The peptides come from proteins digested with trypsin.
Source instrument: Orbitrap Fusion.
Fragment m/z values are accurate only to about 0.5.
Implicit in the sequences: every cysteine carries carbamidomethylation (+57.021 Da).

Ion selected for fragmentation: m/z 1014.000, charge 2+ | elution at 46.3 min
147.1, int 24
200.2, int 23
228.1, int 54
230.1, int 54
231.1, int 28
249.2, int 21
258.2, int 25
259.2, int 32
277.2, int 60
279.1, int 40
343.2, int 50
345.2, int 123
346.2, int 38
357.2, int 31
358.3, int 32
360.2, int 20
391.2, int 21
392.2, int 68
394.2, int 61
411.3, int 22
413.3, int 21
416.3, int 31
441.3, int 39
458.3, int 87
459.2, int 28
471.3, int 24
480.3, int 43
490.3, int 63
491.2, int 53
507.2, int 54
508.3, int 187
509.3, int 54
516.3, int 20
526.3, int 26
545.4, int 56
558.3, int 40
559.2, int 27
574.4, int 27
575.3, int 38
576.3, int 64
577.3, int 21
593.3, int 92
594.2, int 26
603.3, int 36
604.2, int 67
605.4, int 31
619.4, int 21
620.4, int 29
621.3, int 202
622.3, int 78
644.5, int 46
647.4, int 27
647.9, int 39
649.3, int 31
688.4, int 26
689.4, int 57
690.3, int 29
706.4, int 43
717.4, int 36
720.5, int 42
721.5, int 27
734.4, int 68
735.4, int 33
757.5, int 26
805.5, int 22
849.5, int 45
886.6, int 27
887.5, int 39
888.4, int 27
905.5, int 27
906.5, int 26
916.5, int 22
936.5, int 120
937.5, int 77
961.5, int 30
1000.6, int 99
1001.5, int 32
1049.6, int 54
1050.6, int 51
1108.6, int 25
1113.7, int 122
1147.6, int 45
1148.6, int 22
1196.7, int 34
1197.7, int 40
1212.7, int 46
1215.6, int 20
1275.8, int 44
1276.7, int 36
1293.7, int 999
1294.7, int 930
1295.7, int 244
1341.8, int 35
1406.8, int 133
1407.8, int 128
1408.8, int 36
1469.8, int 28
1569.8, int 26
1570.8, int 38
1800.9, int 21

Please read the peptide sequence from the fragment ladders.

Precursor at m/z 1014.000 and 2+, hence neutral mass 2025.985 Da.

Starting from water plus a proton (19.018), the y series reads from the C-terminus:
y1 147.1: +128.1 = K/Q
y? 490.3: +343.2 = a gap of unknown composition
y? 619.4: +129.1 = E
y? 720.5: +101.1 = T
y? 849.5: +129.0 = E
y? 936.5: +87.0 = S
y? 1049.6: +113.1 = L/I
y? 1196.7: +147.1 = F
y? 1293.7: +97.0 = P
y? 1406.8: +113.1 = L/I
y? 1569.8: +163.0 = Y
From the final y ion to the whole peptide (MH+): 457.2 = a gap of unknown composition

b ladder from the N-terminus, baseline proton = 1.007:
b2 228.1: +227.1 = a gap that may be A + R, or K/Q + V, or L/I + N (this step gives no order)
b3 343.2: +115.1 = D
b4 458.3: +115.1 = D
b5 621.3: +163.0 = Y
b6 734.4: +113.1 = L/I

What the steps support is [227.1]DDYLPFLSETE[343.2](K/Q); they leave the rest open. L is written for L/I.

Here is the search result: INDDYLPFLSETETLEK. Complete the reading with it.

227.1 Da is IN, whose residues add up to 227.127.
343.2 Da is TLE, whose residues add up to 343.174.
Peptide mass: 2025.978 Da (calculated).

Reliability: 99%
Ion assignments: 1293.7 -> y(11), 1294.7 -> y(11) 13C, 621.3 -> b(5), 1406.8 -> y(12), 1407.8 -> y(12) 13C, 936.5 -> y(8), 593.3 -> a(5), 458.3 -> b(4), 622.3 -> b(5) 13C, 937.5 -> y(8) 13C, 734.4 -> b(6), 604.2 -> b(5)-NH3, 490.3 -> y(4), 228.1 -> b(2), 1049.6 -> y(9), 343.2 -> b(3), 849.5 -> y(7), 1275.8 -> y(11)-H2O, 706.4 -> a(6), 720.5 -> y(6), 441.3 -> b(4)-NH3, 717.4 -> b(6)-NH3, 603.3 -> b(5)-H2O, 1196.7 -> y(10), 735.4 -> b(6) 13C, 259.2 -> y(2)-NH3, 605.4 -> b(5)-NH3 13C, 961.5 -> b(8)-NH3, 459.2 -> b(4) 13C, 647.4 -> y(11)++, 1569.8 -> y(13), 258.2 -> y(2)-H2O, 147.1 -> y(1), 200.2 -> a(2), 619.4 -> y(5)